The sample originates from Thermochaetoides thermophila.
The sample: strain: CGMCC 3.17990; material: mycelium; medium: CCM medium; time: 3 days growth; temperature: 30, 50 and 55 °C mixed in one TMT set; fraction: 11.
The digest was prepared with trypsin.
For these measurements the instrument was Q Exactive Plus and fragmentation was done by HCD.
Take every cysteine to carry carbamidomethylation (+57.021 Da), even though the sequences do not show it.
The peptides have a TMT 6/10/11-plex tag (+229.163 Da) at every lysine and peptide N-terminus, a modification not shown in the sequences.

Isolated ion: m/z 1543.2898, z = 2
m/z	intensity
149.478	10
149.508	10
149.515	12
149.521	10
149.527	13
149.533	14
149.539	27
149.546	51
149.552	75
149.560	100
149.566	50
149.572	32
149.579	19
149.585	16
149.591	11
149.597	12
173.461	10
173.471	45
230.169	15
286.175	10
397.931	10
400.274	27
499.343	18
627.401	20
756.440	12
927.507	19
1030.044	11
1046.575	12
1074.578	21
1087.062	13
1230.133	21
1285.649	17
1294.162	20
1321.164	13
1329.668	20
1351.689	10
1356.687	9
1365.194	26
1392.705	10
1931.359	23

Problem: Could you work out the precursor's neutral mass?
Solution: 3084.565 Da, the result of (m/z minus 1.00728) times 2.

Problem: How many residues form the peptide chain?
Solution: It contains 26 residues.

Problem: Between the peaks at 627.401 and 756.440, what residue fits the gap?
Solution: Observed 129.039, residue mass 129.043, matched to glutamate (E).

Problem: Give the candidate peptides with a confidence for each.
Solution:
  VAVQEGNFPEKDTANNGTQQAAAPAV, 90%

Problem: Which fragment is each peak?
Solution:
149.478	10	unknown
149.508	10	unknown
149.515	12	unknown
149.521	10	unknown
149.527	13	unknown
149.533	14	unknown
149.539	27	unknown
149.546	51	unknown
149.552	75	unknown
149.560	100	unknown
149.566	50	unknown
149.572	32	unknown
149.579	19	unknown
149.585	16	unknown
149.591	11	unknown
149.597	12	unknown
173.461	10	unknown
173.471	45	unknown
230.169	15	cleaved tag
286.175	10	y3
397.931	10	unknown
400.274	27	b2
499.343	18	b3
627.401	20	b4
756.440	12	b5
927.507	19	b7
1030.044	11	b15^2+
1046.575	12	a8
1074.578	21	b8
1087.062	13	b16^2+
1230.133	21	b19^2+
1285.649	17	b20-17^2+
1294.162	20	b20^2+
1321.164	13	b21-17^2+
1329.668	20	b21^2+
1351.689	10	unknown
1356.687	9	b22-17^2+
1365.194	26	b22^2+
1392.705	10	unknown
1931.359	23	unknown

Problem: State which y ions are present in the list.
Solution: y3.

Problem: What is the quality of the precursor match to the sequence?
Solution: -7.5 ppm, based on a calculated m/z of 1543.3014.